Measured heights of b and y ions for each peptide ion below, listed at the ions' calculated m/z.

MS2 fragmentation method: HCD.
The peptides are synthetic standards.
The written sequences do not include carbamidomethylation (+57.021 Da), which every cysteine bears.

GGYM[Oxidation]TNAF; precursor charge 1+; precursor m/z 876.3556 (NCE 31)
278.114 / 100 = b3
351.166 / 8 = y3
425.149 / 36 = b4
452.214 / 10 = y4
526.197 / 13 = b5
640.240 / 12 = b6
711.277 / 24 = b7

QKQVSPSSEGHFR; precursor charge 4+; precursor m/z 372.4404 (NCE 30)
175.119 / 26 = y1
230.127 / 7 = y3 2+
257.161 / 5 = b2
258.638 / 11 = y4 2+
306.147 / 21 = y8 3+
322.187 / 27 = y2
323.159 / 4 = y5 2+
366.675 / 20 = y6 2+
385.219 / 14 = b3
410.191 / 38 = y7 2+
438.214 / 2 = b12 3+
458.717 / 48 = y8 2+
484.288 / 3 = b4
502.233 / 4 = y9 2+
516.268 / 61 = y4
645.310 / 28 = y5
732.342 / 65 = y6
819.374 / 100 = y7
916.427 / 3 = y8
1003.459 / 2 = y9

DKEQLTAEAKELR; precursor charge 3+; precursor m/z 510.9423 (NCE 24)
175.119 / 7 = y1
244.129 / 26 = b2
273.174 / 6 = y4 2+
288.203 / 27 = y2
308.692 / 54 = y5 2+
358.185 / 4 = b6 2+
373.172 / 13 = b3
373.214 / 4 = y6 2+
408.732 / 10 = y7 2+
417.246 / 14 = y3
458.225 / 3 = b8 2+
459.256 / 17 = y8 2+
501.230 / 6 = b4
515.798 / 21 = y9 2+
545.341 / 11 = y4
579.828 / 31 = y10 2+
614.314 / 6 = b5
616.378 / 13 = y5
622.312 / 16 = b11 2+
644.349 / 100 = y11 2+
715.362 / 3 = b6
745.420 / 7 = y6
786.399 / 3 = b7
816.457 / 7 = y7
915.442 / 7 = b8
917.505 / 4 = y8
986.479 / 3 = b9

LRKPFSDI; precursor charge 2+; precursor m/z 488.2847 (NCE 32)
132.102 / 44 = y1
247.129 / 18 = y2
270.192 / 10 = b2
365.224 / 18 = b6 2+
398.287 / 16 = b3
422.737 / 82 = b7 2+
431.743 / 100 = y7 2+
642.409 / 26 = b5
729.441 / 13 = b6
844.468 / 34 = b7
862.478 / 22 = y7

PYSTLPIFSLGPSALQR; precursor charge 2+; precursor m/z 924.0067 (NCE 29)
175.119 / 5 = y1
261.123 / 12 = b2
348.155 / 14 = b3
449.203 / 15 = b4
562.287 / 12 = b5
671.383 / 5 = y6
728.405 / 14 = y7
841.489 / 4 = y8
928.521 / 14 = y9
1075.589 / 14 = y10
1285.726 / 100 = y12
1586.890 / 6 = y15

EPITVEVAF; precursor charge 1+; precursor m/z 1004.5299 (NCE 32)
166.086 / 10 = y1
227.103 / 23 = b2
237.123 / 23 = y2
336.192 / 3 = y3
340.187 / 26 = b3
441.234 / 74 = b4
540.303 / 94 = b5
669.345 / 100 = b6
768.414 / 19 = b7
839.451 / 6 = b8

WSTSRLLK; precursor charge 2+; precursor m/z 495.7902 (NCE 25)
147.113 / 58 = y1
260.197 / 12 = y2
274.119 / 35 = b2
359.235 / 13 = y6 2+
366.195 / 6 = b6 2+
373.281 / 3 = y3
375.166 / 1 = b3
402.751 / 16 = y7 2+
422.737 / 9 = b7 2+
529.382 / 3 = y4
616.414 / 17 = y5
618.299 / 4 = b5
717.462 / 100 = y6
731.383 / 19 = b6
804.494 / 98 = y7
844.468 / 69 = b7

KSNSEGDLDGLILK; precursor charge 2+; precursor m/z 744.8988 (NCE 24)
147.113 / 43 = y1
216.134 / 15 = b2
260.197 / 86 = y2
330.177 / 7 = b3
373.281 / 27 = y3
417.209 / 6 = b4
486.365 / 2 = y4
502.220 / 6 = b10 2+
543.386 / 100 = y5
546.252 / 24 = b5
558.762 / 17 = b11 2+
615.304 / 22 = b12 2+
637.335 / 3 = y12 2+
658.413 / 12 = y6
671.846 / 11 = b13 2+
680.851 / 8 = y13 2+
718.300 / 40 = b7
771.497 / 48 = y7
831.384 / 7 = b8
886.524 / 7 = y8
943.546 / 53 = y9
946.411 / 82 = b9
1003.433 / 19 = b10
1072.589 / 15 = y10
1116.517 / 68 = b11
1159.620 / 20 = y11
1229.601 / 97 = b12
1273.663 / 34 = y12
1342.685 / 48 = b13
1360.695 / 77 = y13

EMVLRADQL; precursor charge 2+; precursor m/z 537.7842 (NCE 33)
132.102 / 86 = y1
261.090 / 38 = b2
602.326 / 34 = y5
629.344 / 9 = b5
700.381 / 26 = b6
715.410 / 74 = y6
814.478 / 100 = y7
943.467 / 21 = b8
945.519 / 15 = y8

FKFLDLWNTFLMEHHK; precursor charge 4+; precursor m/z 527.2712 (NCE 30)
147.113 / 25 = y1
276.171 / 29 = b2
284.172 / 43 = y2
326.179 / 23 = b5 2+
397.703 / 14 = y6 2+
421.231 / 33 = y3
423.239 / 12 = b3
471.237 / 38 = y7 2+
521.761 / 41 = y8 2+
536.323 / 18 = b4
550.273 / 24 = y4
578.782 / 100 = y9 2+
608.304 / 5 = b14 3+
651.350 / 91 = b5
671.822 / 48 = y10 2+
681.314 / 76 = y5
764.434 / 68 = b6
794.398 / 71 = y6
941.466 / 41 = y7
950.513 / 5 = b7
1042.514 / 16 = y8
1156.557 / 5 = y9

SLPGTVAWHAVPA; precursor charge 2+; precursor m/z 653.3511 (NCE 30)
187.108 / 100 = y2
201.123 / 6 = b2
286.176 / 2 = y3
355.198 / 2 = b4
553.293 / 9 = y11 2+
680.352 / 1 = y6
751.389 / 1 = y7
850.457 / 1 = y8
949.489 / 1 = b9
951.505 / 1 = y9
1008.526 / 2 = y10
1020.526 / 5 = b10
1105.579 / 5 = y11
1119.595 / 11 = b11